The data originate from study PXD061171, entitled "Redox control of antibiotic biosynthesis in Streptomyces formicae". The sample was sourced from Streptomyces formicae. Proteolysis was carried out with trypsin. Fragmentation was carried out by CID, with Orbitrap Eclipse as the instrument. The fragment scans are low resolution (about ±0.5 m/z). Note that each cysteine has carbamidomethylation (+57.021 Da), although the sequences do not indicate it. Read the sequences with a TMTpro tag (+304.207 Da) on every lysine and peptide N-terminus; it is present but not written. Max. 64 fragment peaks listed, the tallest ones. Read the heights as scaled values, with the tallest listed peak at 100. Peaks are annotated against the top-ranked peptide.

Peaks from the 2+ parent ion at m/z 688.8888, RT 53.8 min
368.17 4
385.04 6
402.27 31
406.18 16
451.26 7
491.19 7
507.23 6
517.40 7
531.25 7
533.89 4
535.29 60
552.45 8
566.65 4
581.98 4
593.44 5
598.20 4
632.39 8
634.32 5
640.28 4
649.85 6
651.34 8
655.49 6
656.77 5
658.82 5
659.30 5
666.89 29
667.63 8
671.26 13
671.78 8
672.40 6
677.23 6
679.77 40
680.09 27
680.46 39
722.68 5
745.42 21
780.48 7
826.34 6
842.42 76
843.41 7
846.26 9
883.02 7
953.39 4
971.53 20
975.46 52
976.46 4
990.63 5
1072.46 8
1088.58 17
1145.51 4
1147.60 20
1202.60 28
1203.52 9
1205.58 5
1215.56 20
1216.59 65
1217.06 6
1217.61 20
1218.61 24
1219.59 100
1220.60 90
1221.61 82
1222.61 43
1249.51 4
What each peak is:
402.27	y3+
406.18	b1+
507.23	a2+
517.40	b2-H2O+
531.25	y4+
535.29	b2+
679.77	p-H2O++
745.42	y6+ or b4+
842.42	y7+
843.41	y7+ isotope
953.39	y8-H2O+
971.53	y8+
975.46	b6+
976.46	b6+ isotope
1088.58	b7+
1202.60	b8+
1203.52	b8+ isotope
First choice: TEPITELNR
Match confidence: almost certain
Mods: only the fixed ones
Calculated monoisotopic mass: 1375.7632 Da
Precursor error: -0.1 ppm
Intensity explained: 34%
Bonds covered: 6 of 8
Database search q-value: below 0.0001
Residues whose order the peaks leave open: P3-T5